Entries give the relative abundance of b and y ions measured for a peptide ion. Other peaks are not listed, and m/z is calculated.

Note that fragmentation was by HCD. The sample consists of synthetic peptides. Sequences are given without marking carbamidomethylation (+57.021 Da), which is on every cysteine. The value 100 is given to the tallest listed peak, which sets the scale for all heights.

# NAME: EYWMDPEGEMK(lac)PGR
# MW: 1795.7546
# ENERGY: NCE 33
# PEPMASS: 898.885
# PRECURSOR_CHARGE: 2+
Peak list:
175.119 : 6 = y1;
232.140 : 1 = y2;
293.113 : 13 = b2;
329.193 : 30 = y3;
479.193 : 8 = b3;
529.309 : 7 = y4;
536.758 : 5 = y9^2;
594.272 : 1 = y10^2;
610.233 : 1 = b4;
660.350 : 8 = y5;
725.260 : 1 = b5;
789.392 : 3 = y6;
846.414 : 16 = y7;
975.456 : 5 = y8;
1072.509 : 100 = y9;
1187.536 : 22 = y10;
1318.577 : 14 = y11;
1504.656 : 3 = y12

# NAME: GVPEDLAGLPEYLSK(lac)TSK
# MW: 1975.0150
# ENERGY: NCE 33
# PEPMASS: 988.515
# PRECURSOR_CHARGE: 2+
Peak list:
147.113 : 5 = y1;
157.097 : 1 = b2;
234.145 : 3 = y2;
254.150 : 2 = b3;
335.193 : 5 = y3;
383.193 : 1 = b4;
498.219 : 1 = b5;
535.309 : 9 = y4;
562.795 : 1 = y9^2;
611.304 : 2 = b6;
622.341 : 19 = y5;
682.341 : 1 = b7;
735.425 : 7 = y6;
739.362 : 1 = b8;
852.446 : 2 = b9;
898.488 : 9 = y7;
910.470 : 2 = y16^2;
1027.531 : 3 = y8;
1124.583 : 100 = y9;
1237.667 : 8 = y10;
1294.689 : 34 = y11;
1365.726 : 20 = y12;
1478.810 : 4 = y13;
1593.837 : 4 = y14;
1722.880 : 1 = y15;
1819.932 : 1 = y16

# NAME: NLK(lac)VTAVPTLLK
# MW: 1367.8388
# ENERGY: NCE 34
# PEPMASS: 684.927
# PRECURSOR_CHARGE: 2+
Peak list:
147.113 : 8 = y1;
228.134 : 14 = b2;
260.197 : 9 = y2;
373.281 : 9 = y3;
428.250 : 84 = b3;
474.329 : 2 = y4;
527.319 : 3 = b4;
571.381 : 100 = y5;
670.450 : 14 = y6;
699.404 : 2 = b6;
741.487 : 17 = y7;
842.535 : 71 = y8;
941.603 : 54 = y9;
1141.719 : 21 = y10

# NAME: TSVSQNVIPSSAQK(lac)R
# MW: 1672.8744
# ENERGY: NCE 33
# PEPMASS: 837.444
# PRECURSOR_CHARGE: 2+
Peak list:
175.119 : 7 = y1;
189.087 : 3 = b2;
288.155 : 1 = b3;
375.187 : 2 = b4;
574.331 : 2 = y4;
617.289 : 4 = b6;
661.363 : 1 = y5;
716.357 : 6 = b7;
748.395 : 2 = y6;
829.441 : 2 = b8;
845.448 : 100 = y7;
958.532 : 38 = y8;
1013.526 : 5 = b10;
1057.600 : 10 = y9;
1171.643 : 13 = y10;
1299.702 : 2 = y11;
1386.734 : 4 = y12

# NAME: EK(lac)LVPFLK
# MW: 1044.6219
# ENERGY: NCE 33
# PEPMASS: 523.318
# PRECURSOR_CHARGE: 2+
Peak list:
147.113 : 12 = y1;
260.197 : 21 = y2;
330.166 : 13 = b2;
407.265 : 6 = y3;
443.250 : 8 = b3;
458.797 : 2 = y7^2;
504.318 : 100 = y4;
542.318 : 2 = b4;
603.386 : 20 = y5;
716.471 : 27 = y6;
916.587 : 1 = y7

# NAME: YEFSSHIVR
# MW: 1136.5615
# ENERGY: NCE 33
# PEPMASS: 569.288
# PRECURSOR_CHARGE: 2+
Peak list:
175.119 : 17 = y1;
262.669 : 6 = y4^2;
274.187 : 8 = y2;
293.113 : 43 = b2;
306.185 : 7 = y5^2;
349.701 : 11 = y6^2;
387.271 : 11 = y3;
423.235 : 25 = y7^2;
440.182 : 2 = b3;
487.756 : 6 = y8^2;
524.330 : 14 = y4;
611.362 : 21 = y5;
698.394 : 54 = y6;
751.305 : 3 = b6;
845.463 : 100 = y7;
864.389 : 1 = b7;
974.505 : 31 = y8

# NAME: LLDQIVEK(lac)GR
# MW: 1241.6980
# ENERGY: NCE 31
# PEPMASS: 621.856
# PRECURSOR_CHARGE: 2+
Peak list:
175.119 : 9 = y1;
227.175 : 47 = b2;
232.140 : 18 = y2;
330.687 : 2 = y5^2;
342.202 : 17 = b3;
387.229 : 1 = y6^2;
432.257 : 23 = y3;
451.259 : 2 = y7^2;
470.261 : 22 = b4;
506.290 : 1 = b8^2;
508.772 : 1 = y8^2;
534.800 : 1 = b9^2;
561.299 : 46 = y4;
583.345 : 6 = b5;
660.367 : 100 = y5;
682.413 : 1 = b6;
773.452 : 50 = y6;
811.456 : 1 = b7;
901.510 : 23 = y7;
1016.537 : 69 = y8;
1068.594 : 1 = b9;
1129.621 : 8 = y9

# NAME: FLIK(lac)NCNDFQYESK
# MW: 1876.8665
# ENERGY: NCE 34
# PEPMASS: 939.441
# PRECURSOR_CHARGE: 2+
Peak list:
147.113 : 24 = y1;
234.145 : 47 = y2;
261.160 : 100 = b2;
363.187 : 18 = y3;
374.244 : 10 = b3;
526.251 : 34 = y4;
654.309 : 14 = y5;
801.378 : 22 = y6;
916.405 : 14 = y7;
1030.448 : 13 = y8

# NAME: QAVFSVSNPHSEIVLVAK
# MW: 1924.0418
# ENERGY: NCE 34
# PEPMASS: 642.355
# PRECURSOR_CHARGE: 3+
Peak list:
147.113 : 100 = y1;
159.113 : 31 = y3^2;
200.103 : 75 = b2;
218.150 : 98 = y2;
299.171 : 72 = b3;
317.218 : 25 = y3;
430.302 : 24 = y4;
498.298 : 27 = y9^2;
529.371 : 14 = y5;
546.824 : 73 = y10^2;
632.340 : 17 = b6;
642.304 : 51 = b12^2;
647.362 : 56 = y12^2;
696.896 : 31 = y13^2;
740.412 : 50 = y14^2;
771.497 : 14 = y7;
813.946 : 28 = y15^2;
858.529 : 68 = y8;
863.480 : 16 = y16^2;
995.588 : 21 = y9;
1092.641 : 98 = y10;
1206.684 : 11 = y11;
1293.716 : 23 = y12